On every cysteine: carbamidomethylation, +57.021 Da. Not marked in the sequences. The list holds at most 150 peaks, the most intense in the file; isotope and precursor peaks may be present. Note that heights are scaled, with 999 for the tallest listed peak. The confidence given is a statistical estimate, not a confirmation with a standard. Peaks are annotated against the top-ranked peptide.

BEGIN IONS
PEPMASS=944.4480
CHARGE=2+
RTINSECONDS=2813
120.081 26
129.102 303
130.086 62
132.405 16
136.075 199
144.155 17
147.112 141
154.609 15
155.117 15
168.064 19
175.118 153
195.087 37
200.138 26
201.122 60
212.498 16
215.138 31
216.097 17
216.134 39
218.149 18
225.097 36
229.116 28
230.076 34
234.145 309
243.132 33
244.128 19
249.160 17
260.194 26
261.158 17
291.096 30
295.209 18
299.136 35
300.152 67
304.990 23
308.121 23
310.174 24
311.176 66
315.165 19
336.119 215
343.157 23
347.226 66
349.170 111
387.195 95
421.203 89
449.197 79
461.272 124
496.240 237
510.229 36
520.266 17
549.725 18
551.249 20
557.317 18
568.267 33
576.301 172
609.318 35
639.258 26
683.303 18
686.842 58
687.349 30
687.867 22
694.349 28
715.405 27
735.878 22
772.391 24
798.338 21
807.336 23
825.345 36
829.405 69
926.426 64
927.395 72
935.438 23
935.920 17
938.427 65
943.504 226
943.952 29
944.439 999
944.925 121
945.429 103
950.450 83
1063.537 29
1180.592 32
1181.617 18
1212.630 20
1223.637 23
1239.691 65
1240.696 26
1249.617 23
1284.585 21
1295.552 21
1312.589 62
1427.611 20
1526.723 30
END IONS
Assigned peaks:
* 147.112 = y1
* 234.145 = y2
* 347.226 = y3
* 461.272 = y4
* 576.301 = y5
* 950.450 = y8
* 1063.537 = y9
* 1249.617 = y10
* 244.128 = b2
* 510.229 = b4
* 639.258 = b5
* 825.345 = b6
* 938.427 = b7
* 549.725 = b8 2+
* 1312.589 = b10
* 1427.611 = b11
* 129.102 = y1-H2O
* 130.086 = y1-NH3
* 807.336 = b6-H2O
* 1295.552 = b10-NH3
* 216.134 = a2
* 935.438 = parent-H2O 2+
* 935.920 = parent-NH3 2+
* 944.439 = parent 2+
* 315.165 = internal NIS
* 343.157 = internal IN[Deamidated]N
Assignment: KDHEEWICTIN[Deamidated]NISK (0.98)
Chemical formula: C81H126N22O28S | Mass error: -1.0 ppm | Share of listed intensity explained: 46% | Bond coverage: 11 of 14 | From protein: DCC-interacting protein 13-alpha (Appl1, Q8K3H0) | Position in protein: 361-375

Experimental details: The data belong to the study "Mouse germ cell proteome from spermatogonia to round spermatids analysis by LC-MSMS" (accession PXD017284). Sample from Mus musculus. Lysis in urea/thiourea/SDS buffer, DTT reduction, IAM alkylation, trypsin digestion; high-pH reversed-phase fractionation into five fractions; Ultimate 3000 nanoLC with Q Exactive HF data-dependent MS/MS. Experimental condition: material: male germ cells; time: round spermatids; fraction: fraction 1. Digested with trypsin. The measurements used Q Exactive HF as the mass spectrometer and HCD for fragmentation.